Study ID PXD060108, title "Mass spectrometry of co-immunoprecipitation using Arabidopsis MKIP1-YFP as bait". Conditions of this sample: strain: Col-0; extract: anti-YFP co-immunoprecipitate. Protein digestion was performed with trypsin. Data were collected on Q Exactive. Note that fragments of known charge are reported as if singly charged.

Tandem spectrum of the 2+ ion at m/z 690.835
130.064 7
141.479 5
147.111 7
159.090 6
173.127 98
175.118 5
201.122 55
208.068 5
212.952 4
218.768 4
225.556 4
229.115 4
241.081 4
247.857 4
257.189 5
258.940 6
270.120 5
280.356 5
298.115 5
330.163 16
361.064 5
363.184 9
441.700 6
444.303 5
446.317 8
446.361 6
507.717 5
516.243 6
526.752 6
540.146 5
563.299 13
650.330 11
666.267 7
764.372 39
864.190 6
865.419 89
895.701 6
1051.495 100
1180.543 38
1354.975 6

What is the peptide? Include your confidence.
SLEWTNSSLSEK - secure

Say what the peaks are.
147.11: y1 | 159.09: immonium W | 173.13: a2 | 201.12: b2 | 330.16: b3 | 363.18: y3 | 516.24: b4 | 563.30: y5 | 650.33: y6 | 764.37: y7 | 865.42: y8 | 1051.50: y9 | 1180.54: y10